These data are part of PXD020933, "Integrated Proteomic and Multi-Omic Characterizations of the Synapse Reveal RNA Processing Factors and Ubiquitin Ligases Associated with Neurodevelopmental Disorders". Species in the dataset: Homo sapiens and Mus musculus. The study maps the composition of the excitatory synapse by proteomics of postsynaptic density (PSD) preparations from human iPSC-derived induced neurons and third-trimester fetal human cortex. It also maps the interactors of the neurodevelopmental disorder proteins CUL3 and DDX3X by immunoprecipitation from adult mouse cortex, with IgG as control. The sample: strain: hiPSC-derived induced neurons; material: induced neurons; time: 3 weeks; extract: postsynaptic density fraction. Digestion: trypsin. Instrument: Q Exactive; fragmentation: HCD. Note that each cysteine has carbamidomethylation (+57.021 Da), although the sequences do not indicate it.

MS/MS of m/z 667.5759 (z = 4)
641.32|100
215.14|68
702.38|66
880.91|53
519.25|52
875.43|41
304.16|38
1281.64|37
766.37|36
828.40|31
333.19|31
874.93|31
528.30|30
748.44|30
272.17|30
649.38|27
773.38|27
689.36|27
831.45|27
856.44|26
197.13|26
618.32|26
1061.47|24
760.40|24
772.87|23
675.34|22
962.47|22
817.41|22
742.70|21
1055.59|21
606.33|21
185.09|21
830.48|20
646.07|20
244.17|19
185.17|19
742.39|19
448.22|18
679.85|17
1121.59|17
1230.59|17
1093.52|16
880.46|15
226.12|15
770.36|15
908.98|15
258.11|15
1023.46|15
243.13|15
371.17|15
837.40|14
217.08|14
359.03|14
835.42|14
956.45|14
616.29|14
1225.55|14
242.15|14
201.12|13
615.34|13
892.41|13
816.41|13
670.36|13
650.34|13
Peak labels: 304.16 y2 +ER | 702.38 y6 | 830.48 y7 +K | 1055.59 y9 +PQ | 528.30 y9^2 | 679.85 y12^2 +ESS | 817.41 y14^2 +FQ | 874.93 y15^2 +D | 675.34 y17^3 +FK | 742.70 y19^3 +SD | 766.37 y20^3 +A | 828.40 y21^3 +W | 185.09 b2 +SP | 371.17 b3 +W | 606.33 y11-H2O^2 | 875.43 y15^2 iso1
Peptide call: SPWASDFKDFQESSPQKGLEVER - secure
Theoretical neutral mass: 2666.2613 Da | Source protein: Microtubule-associated protein 1A (MAP1A, P78559) | Location: 1749-1771 | Order not shown by the fragments: S1-P2, S5-D6, F7-K8, F10-Q11, E12-S14, P15-Q16, G18-V21, E22-R23